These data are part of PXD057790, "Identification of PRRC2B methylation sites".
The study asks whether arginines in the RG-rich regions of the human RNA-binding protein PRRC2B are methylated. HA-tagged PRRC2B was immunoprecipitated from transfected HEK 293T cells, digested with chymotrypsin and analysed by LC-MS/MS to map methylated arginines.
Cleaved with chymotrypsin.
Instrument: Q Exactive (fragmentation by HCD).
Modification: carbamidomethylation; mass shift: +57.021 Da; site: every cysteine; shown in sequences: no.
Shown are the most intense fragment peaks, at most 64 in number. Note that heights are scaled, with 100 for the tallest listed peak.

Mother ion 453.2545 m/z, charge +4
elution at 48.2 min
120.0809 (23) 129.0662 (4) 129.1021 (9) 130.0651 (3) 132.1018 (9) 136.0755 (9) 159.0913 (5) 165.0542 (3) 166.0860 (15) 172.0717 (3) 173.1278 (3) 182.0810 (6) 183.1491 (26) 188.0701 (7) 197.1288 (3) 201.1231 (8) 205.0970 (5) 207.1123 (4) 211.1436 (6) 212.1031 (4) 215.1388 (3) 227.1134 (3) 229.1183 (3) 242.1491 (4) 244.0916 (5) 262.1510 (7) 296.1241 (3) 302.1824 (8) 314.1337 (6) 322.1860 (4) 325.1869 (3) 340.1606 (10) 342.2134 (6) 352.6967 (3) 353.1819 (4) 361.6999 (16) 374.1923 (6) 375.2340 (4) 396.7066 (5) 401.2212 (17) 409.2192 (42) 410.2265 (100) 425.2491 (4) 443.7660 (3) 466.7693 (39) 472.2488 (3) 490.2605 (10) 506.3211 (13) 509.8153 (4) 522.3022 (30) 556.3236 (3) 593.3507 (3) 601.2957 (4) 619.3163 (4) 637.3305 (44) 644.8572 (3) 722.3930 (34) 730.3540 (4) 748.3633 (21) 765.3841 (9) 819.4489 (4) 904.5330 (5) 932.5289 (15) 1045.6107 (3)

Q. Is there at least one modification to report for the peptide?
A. No, none.

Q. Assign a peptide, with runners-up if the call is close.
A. VRLHSEPILQDLSRF (99%)

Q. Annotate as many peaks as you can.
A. 120.0809 (b2-NH3(2+)) | 166.0860 (y1) | 173.1278 (int. LS-CO) | 183.1491 (int. PI-CO) | 201.1231 (int. LS) | 211.1436 (int. PI) | 229.1183 (int. DL) | 242.1491 (int. LQ) | 244.0916 (int. QD) | 296.1241 (int. SEP-H2O) | 314.1337 (int. SEP) | 322.1860 (y2) | 352.6967 (b6-H2O(2+)) | 361.6999 (b6(2+)) | 374.1923 (y6-H2O(2+)) | 401.2212 (b7-H2O(2+)) | 409.2192 (y3) | 410.2265 (b7(2+)) | 466.7693 (b8(2+)) | 472.2488 (int. DLSR) | 506.3211 (b4) | 522.3022 (y4) | 593.3507 (b5) | 619.3163 (y5-H2O) | 637.3305 (y5) | 644.8572 (b11(2+)) | 722.3930 (b6) | 748.3633 (y6-NH3) | 765.3841 (y6) | 819.4489 (b7) | 904.5330 (a8) | 932.5289 (b8) | 1045.6107 (b9)

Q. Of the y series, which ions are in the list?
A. y1, y2, y3, y4, y5 and y6.